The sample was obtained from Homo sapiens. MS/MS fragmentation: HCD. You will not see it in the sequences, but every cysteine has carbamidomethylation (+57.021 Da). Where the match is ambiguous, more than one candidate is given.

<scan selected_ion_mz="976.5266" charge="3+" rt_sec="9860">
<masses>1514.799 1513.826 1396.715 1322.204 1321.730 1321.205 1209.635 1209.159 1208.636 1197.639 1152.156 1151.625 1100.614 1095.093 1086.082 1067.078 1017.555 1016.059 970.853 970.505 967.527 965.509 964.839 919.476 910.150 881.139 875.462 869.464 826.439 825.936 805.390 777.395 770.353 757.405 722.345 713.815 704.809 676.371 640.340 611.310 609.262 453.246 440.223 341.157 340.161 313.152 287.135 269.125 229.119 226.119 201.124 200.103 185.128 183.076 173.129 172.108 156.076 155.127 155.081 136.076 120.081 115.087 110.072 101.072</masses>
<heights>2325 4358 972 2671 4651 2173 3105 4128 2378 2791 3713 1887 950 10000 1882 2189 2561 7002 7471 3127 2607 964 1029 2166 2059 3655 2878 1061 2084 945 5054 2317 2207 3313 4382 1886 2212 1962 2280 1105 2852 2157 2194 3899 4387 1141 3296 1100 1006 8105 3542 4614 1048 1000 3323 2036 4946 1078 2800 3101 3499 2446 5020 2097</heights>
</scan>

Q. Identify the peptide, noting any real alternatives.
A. QASPQNLGTPGLLHPQTSPLLHSLVGQH
Estimated confidence: 99%

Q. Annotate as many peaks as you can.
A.
ion	m/z
y(21)²⁺	1095.093
internal PQ	226.119
parent-NH3³⁺	970.853
y(19)²⁺	1016.059
immonium H	110.072
y(1)	156.076
b(2)	200.103
internal PQN	340.161
b(7)-NH3	722.345
y(14)	1513.826
y(3)	341.157
y(25)³⁺	881.139
internal SL	201.124
internal SL-CO	173.129
y(14)²⁺	757.405
b(3)	287.135
parent-H2O³⁺	970.505
b(6)-NH3	609.262
internal PG	155.081
y(18)²⁺	967.527
y(23)²⁺	1208.636
y(7)	777.395
y(6)	640.340
y(4)	440.223
b(21)-H2O²⁺	1067.078
y(25)²⁺	1321.205
internal PQNL	453.246
a(1)	101.072
y(26)³⁺	910.150
a(2)	172.108
y(22)²⁺	1151.625
y(21)-H2O²⁺	1086.082
internal SPQ	313.152
internal PQNLGT	611.310
b(3)-H2O	269.125
b(2)-NH3	183.076
b(14)-H2O	1396.715
y(10)	1100.614
y(15)²⁺	825.936